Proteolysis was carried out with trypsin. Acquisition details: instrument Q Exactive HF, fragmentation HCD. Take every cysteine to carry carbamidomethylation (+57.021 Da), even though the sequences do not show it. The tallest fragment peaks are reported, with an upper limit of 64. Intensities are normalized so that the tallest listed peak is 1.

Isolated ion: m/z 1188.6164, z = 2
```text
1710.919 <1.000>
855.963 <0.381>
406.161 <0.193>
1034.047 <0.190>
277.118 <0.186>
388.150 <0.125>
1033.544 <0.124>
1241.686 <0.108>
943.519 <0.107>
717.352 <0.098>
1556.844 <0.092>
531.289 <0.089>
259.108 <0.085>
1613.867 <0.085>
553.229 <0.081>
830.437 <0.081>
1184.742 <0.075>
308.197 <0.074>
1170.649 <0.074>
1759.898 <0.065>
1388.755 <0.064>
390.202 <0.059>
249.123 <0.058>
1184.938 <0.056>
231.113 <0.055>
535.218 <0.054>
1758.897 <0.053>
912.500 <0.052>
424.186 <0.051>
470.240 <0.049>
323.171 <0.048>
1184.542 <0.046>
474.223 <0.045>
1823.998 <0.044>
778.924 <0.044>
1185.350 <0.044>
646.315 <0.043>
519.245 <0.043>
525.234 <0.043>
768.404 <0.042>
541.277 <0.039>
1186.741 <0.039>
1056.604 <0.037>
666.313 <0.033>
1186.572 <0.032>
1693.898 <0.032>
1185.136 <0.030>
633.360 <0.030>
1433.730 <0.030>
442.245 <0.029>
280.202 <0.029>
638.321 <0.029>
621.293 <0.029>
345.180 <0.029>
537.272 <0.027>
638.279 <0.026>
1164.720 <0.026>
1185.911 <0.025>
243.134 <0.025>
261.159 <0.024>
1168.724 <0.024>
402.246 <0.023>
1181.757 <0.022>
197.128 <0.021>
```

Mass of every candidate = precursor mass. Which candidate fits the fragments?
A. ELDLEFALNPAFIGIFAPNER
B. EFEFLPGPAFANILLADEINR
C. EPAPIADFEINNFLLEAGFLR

The answer is B.

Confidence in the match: near certain, 99%
Fragment matches:
402.246: y3
531.289: y4
646.315: y5
717.352: y6
830.437: y7
943.519: y8
1056.604: y9
1170.649: y10
1241.686: y11
1388.755: y12
1556.844: y14
778.924: y14++
1613.867: y15
1710.919: y16
855.963: y16++
1823.998: y17
912.500: y17++
277.118: b2
406.161: b3
553.229: b4
666.313: b5
1693.898: y16-NH3
259.108: b2-H2O
388.150: b3-H2O
535.218: b4-H2O
249.123: a2
525.234: a4
638.321: a5
243.134: internal EI
261.159: internal FL
323.171: internal PGPA
390.202: internal EFL
424.186: internal FEF
470.240: internal PGPAF
537.272: internal FEFL
541.277: internal PGPAFA